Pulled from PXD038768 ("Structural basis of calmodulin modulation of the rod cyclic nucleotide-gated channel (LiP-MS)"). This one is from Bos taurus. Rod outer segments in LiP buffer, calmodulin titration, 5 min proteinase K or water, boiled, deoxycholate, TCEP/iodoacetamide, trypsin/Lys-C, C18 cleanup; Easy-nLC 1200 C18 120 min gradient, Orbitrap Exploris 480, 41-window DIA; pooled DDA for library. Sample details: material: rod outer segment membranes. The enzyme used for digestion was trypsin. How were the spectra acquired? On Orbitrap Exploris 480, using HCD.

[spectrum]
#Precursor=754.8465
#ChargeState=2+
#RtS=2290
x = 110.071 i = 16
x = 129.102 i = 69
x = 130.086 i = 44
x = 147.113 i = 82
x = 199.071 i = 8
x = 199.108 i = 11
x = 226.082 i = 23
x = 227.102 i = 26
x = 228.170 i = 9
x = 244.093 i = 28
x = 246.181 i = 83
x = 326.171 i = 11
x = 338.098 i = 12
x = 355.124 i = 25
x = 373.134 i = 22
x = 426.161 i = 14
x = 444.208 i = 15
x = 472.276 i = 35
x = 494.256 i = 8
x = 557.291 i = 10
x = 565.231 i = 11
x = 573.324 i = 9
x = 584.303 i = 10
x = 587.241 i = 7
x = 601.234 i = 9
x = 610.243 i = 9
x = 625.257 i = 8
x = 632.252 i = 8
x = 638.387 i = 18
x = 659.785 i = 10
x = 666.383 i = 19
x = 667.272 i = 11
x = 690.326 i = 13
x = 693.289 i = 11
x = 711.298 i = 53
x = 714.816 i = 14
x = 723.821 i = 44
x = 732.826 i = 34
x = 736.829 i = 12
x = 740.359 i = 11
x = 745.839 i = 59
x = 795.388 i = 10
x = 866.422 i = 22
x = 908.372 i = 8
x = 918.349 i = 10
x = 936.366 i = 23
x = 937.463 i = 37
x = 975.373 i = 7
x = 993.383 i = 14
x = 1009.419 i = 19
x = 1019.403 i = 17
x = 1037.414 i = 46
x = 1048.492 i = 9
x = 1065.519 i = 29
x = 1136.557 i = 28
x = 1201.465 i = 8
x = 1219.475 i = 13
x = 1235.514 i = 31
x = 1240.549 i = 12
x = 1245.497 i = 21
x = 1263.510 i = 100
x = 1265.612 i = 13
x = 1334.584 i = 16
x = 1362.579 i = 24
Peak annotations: 147.113 y1+, 246.181 y2+, 472.276 y4+, 573.324 y5+, 795.388 y7+, 866.422 y8+, 937.463 y9+, 1065.519 y10+, 1136.557 y11+, 690.326 y13++, 244.093 b2+, 373.134 b3+, 936.366 b9+, 1037.414 b10+, 1263.510 b12+, 1362.579 b13+, 129.102 y1-H2O+, 130.086 y1-NH3+, 228.170 y2-H2O+, 1048.492 y10-NH3+, 226.082 b2-H2O+, 355.124 b3-H2O+, 426.161 b4-H2O+, 625.257 b6-H2O+, 918.349 b9-H2O+, 1019.403 b10-H2O+, 1245.497 b12-H2O+, 908.372 a9+, 1009.419 a10+, 1235.514 a12+, 1334.584 a13+, 745.839 parent-H2O++, 199.108 int(TP), 227.102 int(PE), 326.171 int(PEV)
Assignment: ENEAQAAAETPEVK plus a sodium ion in place of a proton (+21.982 Da), site not determined (probable, 90%)
Protein match: Brain acid soluble protein 1 (BASP1, P80724)
Taxon: Bos taurus
Measured neutral mass: 1507.678 Da